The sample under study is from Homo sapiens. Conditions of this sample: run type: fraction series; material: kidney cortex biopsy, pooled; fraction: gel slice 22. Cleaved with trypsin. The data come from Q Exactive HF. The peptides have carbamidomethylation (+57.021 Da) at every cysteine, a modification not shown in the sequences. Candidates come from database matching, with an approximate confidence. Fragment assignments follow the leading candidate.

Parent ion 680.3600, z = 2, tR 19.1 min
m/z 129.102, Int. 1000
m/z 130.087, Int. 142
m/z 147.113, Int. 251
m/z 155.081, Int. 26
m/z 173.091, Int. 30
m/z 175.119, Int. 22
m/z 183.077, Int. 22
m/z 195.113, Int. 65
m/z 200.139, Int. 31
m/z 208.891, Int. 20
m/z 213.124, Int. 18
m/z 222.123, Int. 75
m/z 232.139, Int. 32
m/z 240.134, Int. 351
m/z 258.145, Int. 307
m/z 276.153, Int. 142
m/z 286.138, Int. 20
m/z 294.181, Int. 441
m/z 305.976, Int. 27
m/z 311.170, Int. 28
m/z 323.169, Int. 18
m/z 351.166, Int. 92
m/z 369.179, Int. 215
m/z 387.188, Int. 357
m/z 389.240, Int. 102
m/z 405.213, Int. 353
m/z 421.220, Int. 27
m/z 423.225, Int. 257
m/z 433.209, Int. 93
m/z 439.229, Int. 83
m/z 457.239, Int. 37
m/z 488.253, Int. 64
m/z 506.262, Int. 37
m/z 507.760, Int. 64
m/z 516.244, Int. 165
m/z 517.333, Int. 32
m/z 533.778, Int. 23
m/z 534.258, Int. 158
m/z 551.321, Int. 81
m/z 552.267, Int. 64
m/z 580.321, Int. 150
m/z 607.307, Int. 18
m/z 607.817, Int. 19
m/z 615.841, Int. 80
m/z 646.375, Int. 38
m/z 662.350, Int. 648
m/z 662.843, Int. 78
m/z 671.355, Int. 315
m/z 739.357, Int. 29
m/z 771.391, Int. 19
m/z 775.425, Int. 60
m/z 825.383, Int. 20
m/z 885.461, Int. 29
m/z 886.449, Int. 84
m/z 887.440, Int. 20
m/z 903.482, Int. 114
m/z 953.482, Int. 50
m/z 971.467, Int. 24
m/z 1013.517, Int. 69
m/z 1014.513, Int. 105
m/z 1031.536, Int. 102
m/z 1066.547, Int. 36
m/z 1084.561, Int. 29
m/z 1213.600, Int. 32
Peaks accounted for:
| m/z | ion |
|---|---|
| 147.113 | y1 +K |
| 276.153 | y2 +E |
| 389.240 | y3 +I |
| 517.333 | y4 +K |
| 646.375 | y5 +E |
| 775.425 | y6 +E |
| 903.482 | y7 +Q |
| 1031.536 | y8 +Q |
| 580.321 | y9(2+) +K |
| 615.841 | y10(2+) +A |
| 457.239 | b4 |
| 971.467 | b8 |
| 1084.561 | b9 +I |
| 1213.600 | b10 +E |
| 607.307 | b10(2+) |
| 129.102 | y1-18 |
| 130.087 | y1-17 |
| 258.145 | y2-18 |
| 885.461 | y7-18 |
| 886.449 | y7-17 |
| 1013.517 | y8-18 |
| 1014.513 | y8-17 |
| 507.760 | y8-17(2+) |
| 183.077 | b2-18 |
| 311.170 | b3-18 |
| 439.229 | b4-18 |
| 825.383 | b7-18 |
| 953.482 | b8-18 |
| 1066.547 | b9-18 |
| 533.778 | b9-18(2+) |
| 173.091 | a2 |
| 671.355 | parent-18(2+) |
| 369.179 | int(EEK-18) |
| 387.188 | int(EEK) |
Call: EAKQQEEKIEK
Reliability: near certain
Modifications: none
Theoretical neutral mass: 1358.7042 Da
Mass error: +0.9 ppm
Matched intensity: 56%
Bonds covered: 10 of 10
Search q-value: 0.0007
Protein: Tubulin-specific chaperone A (TBCA, O75347)
Residues: 29-39
Species: Homo sapiens
Residues the ladder does not order: none